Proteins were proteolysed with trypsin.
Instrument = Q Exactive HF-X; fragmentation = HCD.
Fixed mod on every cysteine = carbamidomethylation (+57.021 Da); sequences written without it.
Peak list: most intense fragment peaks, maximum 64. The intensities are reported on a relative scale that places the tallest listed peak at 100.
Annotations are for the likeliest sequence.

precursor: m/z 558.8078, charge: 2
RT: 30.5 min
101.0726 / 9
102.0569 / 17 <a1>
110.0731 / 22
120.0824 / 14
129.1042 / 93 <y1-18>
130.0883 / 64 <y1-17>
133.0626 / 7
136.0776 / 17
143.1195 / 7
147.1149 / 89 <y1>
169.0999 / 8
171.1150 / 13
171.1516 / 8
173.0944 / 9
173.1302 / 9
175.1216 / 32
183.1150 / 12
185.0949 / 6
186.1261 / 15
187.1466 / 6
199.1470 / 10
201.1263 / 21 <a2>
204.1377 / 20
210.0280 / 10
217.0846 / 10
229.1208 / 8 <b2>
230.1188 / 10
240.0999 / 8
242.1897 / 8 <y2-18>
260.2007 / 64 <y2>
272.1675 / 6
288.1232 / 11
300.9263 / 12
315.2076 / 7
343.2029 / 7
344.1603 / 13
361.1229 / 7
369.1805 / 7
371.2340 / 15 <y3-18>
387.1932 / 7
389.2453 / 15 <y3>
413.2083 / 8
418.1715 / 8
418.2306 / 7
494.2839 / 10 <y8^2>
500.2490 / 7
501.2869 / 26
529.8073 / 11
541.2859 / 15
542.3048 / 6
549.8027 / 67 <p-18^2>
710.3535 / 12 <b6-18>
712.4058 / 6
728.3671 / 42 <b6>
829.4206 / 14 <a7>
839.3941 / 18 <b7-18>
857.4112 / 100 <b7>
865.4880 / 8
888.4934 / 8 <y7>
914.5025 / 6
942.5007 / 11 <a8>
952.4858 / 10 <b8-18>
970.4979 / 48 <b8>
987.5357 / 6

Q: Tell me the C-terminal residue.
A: Residue: lysine (K).

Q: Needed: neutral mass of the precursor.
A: It is 1115.601 Da, since (m/z − 1.00728) × 2 gives that value.

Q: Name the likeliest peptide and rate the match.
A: EVERVDELK, probability 0.99

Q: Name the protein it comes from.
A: D-3-phosphoglycerate dehydrogenase (BTBSAS_20202, A0A2X0RND6, Brochothrix thermosphacta), residues 181 to 189 (not unique: other genes encoding it, 1).